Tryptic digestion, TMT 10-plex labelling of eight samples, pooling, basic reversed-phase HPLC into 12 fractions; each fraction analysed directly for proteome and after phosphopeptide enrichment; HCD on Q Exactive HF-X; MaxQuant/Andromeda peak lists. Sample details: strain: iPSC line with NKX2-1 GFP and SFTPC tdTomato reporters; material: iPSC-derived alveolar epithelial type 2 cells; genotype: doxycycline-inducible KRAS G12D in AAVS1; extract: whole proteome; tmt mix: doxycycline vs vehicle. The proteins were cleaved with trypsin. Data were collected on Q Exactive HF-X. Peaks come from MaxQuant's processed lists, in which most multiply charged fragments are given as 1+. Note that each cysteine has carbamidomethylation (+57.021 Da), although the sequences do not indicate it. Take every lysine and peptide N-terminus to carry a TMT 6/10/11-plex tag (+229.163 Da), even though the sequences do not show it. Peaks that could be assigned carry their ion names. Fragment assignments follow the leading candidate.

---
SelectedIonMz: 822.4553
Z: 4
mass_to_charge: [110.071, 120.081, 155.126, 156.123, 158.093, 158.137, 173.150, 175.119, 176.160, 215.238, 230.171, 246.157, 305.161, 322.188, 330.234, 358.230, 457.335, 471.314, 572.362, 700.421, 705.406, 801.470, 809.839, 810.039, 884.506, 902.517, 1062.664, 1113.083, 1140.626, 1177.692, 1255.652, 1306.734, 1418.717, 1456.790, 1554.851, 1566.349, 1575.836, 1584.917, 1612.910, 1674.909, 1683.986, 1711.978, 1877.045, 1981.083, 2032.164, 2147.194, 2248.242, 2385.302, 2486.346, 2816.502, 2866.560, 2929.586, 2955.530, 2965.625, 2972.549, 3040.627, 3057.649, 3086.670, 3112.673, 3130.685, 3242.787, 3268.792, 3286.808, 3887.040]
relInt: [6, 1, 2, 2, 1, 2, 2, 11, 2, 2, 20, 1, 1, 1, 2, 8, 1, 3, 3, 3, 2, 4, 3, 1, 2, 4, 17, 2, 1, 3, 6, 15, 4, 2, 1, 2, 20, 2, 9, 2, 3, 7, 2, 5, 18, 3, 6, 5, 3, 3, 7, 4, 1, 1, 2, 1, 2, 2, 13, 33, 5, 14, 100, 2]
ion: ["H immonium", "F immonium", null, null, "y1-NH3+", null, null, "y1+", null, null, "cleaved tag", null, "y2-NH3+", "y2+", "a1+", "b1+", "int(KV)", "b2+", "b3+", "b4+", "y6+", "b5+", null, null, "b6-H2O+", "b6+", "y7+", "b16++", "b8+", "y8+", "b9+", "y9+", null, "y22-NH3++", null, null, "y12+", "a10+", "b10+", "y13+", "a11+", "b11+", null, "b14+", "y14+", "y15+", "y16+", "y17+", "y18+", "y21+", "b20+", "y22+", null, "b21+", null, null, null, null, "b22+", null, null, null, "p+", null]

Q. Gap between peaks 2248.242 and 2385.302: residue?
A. The step is 137.060; histidine (H) has residue mass 137.059 and matches it.

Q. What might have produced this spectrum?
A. QLTQTTHTDKVPGDEDKGINVFR, probability 99%

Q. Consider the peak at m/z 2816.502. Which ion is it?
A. m/z 2816.502 = y21+; the last 21 residues (TQTTHTDKVPGDEDKGINVFR), charge 1+.

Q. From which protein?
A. Proliferation marker protein Ki-67 (MKI67, P46013), residues 2139 to 2161.

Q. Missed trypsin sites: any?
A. Number missed: 2, directly after K10 and K17.